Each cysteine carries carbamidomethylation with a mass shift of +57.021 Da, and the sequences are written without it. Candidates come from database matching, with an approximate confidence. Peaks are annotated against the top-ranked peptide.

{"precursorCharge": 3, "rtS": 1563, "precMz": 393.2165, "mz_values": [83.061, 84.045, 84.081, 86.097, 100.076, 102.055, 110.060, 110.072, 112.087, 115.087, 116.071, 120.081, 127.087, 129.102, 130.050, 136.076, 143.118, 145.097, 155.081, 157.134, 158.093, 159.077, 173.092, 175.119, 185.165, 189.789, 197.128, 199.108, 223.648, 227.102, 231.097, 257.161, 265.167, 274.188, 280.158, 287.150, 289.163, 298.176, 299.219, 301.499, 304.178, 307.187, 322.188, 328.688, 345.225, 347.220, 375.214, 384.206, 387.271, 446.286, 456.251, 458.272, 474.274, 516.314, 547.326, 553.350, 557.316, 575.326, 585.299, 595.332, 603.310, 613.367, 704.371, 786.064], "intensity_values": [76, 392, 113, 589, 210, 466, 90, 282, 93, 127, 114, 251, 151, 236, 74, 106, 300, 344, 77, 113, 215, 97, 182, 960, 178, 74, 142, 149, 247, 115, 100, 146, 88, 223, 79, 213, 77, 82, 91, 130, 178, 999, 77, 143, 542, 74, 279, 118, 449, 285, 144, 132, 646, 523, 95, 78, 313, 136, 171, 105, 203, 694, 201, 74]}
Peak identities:
175.119	y1
345.225	y3
102.055	imm. E
84.045	imm. E-H2O
557.316	b5-H2O
375.214	b3
120.081	imm. F
274.188	y2
158.093	y1-NH3
287.150	b2-NH3
603.310	y5
704.371	b6
304.178	b2
585.299	y5-H2O
257.161	y2-NH3
456.251	y4-H2O
575.326	b5
112.087	imm. R-NH3
347.220	a3
Call: FRAVTEEAVR
Probability correct: 99%
Calculated monoisotopic mass: 1176.6251 Da
Mass error: +2.2 ppm
Matched intensity: 36%
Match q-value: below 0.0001
Protein: DUF6421 family protein (OGH68_04270, A0ABY6I411)
Position in protein: 213-222
Organism: Streptomyces peucetius
Precursor neutral mass: 1176.628 Da

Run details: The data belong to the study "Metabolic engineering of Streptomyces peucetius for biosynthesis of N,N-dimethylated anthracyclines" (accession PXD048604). The origin of the sample is Streptomyces peucetius subsp. caesius. Protease used: trypsin. Fragmentation: HCD; instrument: Q Exactive HF.